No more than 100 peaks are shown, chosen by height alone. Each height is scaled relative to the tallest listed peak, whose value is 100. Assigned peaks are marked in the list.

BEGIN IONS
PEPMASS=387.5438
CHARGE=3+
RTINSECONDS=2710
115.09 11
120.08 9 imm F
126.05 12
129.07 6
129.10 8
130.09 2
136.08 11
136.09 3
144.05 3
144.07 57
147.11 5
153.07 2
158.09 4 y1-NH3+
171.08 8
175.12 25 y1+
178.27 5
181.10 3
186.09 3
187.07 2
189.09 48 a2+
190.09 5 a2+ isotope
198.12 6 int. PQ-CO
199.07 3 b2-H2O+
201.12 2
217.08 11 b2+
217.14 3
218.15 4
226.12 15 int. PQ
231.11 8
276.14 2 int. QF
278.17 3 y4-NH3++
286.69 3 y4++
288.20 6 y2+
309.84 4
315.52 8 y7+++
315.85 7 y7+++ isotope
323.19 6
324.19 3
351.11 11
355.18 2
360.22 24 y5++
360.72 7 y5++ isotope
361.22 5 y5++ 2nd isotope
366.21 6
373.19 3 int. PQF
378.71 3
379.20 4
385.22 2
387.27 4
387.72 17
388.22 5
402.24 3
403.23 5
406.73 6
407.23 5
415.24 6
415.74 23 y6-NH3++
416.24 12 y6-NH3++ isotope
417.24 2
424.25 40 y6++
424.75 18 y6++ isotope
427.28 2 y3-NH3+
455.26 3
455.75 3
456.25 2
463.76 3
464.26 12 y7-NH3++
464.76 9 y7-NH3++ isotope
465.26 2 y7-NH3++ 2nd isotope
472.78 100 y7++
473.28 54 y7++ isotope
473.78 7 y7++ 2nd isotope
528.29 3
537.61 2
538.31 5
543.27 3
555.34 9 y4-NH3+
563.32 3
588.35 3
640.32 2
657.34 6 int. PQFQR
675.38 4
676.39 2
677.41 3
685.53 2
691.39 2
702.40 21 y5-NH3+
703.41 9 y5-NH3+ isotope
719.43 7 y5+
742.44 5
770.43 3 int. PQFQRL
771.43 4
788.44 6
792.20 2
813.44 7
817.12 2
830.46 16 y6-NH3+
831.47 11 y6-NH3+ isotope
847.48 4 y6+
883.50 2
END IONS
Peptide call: DTPQFQRLR [0.99]
Theoretical neutral mass: 1159.6098 Da; Intensity explained: 63%; Source protein: Deoxynucleoside triphosphate triphosphohydrolase SAMHD1 (SAMHD1, Q9Y3Z3); Protein positions: 137-145; Species: Homo sapiens; Precursor neutral mass: 1159.610 Da; Stretches of unproven order: D1-T2, Q6-R7

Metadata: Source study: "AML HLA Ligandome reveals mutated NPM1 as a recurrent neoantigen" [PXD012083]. This one is from Homo sapiens. Conditions of this sample: clinical group: acute myeloid leukemia; extract: HLA-bound peptides (immunoprecipitation). Sample preparation did not include digestion with a protease. Fragment ions were generated by HCD.